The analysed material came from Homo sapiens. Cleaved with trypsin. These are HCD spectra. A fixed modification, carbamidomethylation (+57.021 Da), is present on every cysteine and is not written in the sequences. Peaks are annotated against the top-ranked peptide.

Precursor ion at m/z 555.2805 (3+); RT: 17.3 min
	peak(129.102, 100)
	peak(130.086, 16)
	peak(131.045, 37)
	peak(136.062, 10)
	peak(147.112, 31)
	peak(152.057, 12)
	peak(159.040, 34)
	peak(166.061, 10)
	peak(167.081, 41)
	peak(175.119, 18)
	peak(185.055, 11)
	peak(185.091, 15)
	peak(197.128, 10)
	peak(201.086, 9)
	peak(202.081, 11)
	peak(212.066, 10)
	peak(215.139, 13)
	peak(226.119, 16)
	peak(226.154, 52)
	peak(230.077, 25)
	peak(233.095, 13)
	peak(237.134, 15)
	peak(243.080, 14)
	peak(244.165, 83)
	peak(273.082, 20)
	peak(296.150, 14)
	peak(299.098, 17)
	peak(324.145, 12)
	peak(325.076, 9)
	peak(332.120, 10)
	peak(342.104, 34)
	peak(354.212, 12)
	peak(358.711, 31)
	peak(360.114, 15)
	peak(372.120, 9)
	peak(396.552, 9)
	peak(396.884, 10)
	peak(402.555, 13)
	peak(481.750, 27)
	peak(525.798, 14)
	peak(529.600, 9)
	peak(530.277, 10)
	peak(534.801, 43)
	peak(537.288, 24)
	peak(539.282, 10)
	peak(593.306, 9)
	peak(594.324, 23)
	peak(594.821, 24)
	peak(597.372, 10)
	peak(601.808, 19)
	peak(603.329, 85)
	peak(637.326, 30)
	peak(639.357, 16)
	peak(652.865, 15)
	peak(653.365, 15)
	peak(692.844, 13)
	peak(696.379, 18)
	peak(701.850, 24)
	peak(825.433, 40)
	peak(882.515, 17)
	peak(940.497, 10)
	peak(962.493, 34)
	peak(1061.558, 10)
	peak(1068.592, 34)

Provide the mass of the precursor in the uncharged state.
Using (m/z − 1.00728) × 3, the mass is 1662.820 Da.

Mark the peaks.
mz,ion
147.112,y1 +K
244.165,y2 +P
597.372,y5 +PQK
882.515,y7 +ER
1068.592,y8 +W
534.801,y8++
603.329,y9++ +H
652.865,y10++ +V
696.379,y11++ +S
159.040,b1 +[+43.0058]-D
273.082,b2 +N
360.114,b3 +S
129.102,y1-H2O
130.086,y1-NH3
226.154,y2-H2O
525.798,y8-H2O++
594.324,y9-H2O++
594.821,y9-NH3++
342.104,b3-H2O
131.045,a1
332.120,a3
202.081,internal NS
226.119,internal PQ
237.134,internal VH
296.150,internal HW-CO
324.145,internal HW
354.212,internal PQK
653.365,y10++ M+1

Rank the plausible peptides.
- [+43.0058]-DNSVHWERPQKPK	99%

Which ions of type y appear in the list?
y1, y2, y5, y7, y8, y9, y10 and y11.